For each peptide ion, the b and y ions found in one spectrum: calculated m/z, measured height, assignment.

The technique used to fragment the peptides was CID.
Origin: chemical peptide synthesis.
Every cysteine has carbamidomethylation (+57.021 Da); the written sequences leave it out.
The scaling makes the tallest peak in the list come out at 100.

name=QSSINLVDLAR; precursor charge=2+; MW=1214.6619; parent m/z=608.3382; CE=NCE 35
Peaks
- 175.119: 3 = y1
- 216.098: 5 = b2
- 246.156: 12 = y2
- 287.171: 1 = y5++
- 303.130: 2 = b3
- 359.240: 16 = y3
- 416.214: 3 = b4
- 457.277: 4 = y8++
- 474.267: 100 = y4
- 500.793: 6 = y9++
- 530.257: 2 = b5
- 544.309: 3 = y10++
- 573.336: 96 = y5
- 643.341: 2 = b6
- 686.420: 30 = y6
- 742.409: 4 = b7
- 800.462: 60 = y7
- 857.436: 4 = b8
- 913.547: 6 = y8
- 970.520: 2 = b9
- 1000.579: 18 = y9
- 1041.557: 4 = b10
- 1087.611: 3 = y10
//

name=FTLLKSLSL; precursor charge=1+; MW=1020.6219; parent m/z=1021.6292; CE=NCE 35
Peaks
- 332.218: 1 = y3
- 362.207: 5 = b3
- 475.292: 19 = b4
- 547.345: 17 = y5
- 603.386: 17 = b5
- 660.429: 17 = y6
- 690.419: 41 = b6
- 773.513: 10 = y7
- 803.503: 80 = b7
- 874.561: 1 = y8
- 890.535: 100 = b8
//

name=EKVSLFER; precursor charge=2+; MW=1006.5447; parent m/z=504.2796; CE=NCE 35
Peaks
- 175.119: 8 = y1
- 258.145: 10 = b2
- 304.162: 9 = y2
- 357.213: 29 = b3
- 375.711: 1 = y6++
- 439.758: 27 = y7++
- 444.245: 3 = b4
- 451.230: 35 = y3
- 557.329: 2 = b5
- 564.314: 16 = y4
- 651.346: 84 = y5
- 704.398: 1 = b6
- 750.414: 100 = y6
- 833.440: 3 = b7
- 878.509: 1 = y7
//

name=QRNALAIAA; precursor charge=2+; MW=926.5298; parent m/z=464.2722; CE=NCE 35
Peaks
- 161.092: 11 = y2
- 274.176: 4 = y3
- 285.167: 1 = b2
- 292.169: 1 = b5++
- 327.688: 3 = b6++
- 345.213: 2 = y4
- 384.230: 35 = b7++
- 399.210: 1 = b3
- 400.243: 2 = y8++
- 419.748: 100 = b8++
- 458.297: 1 = y5
- 470.247: 1 = b4
- 529.334: 1 = y6
- 583.331: 5 = b5
- 643.377: 1 = y7
- 654.368: 15 = b6
- 767.452: 33 = b7
- 799.478: 1 = y8
- 838.489: 1 = b8
//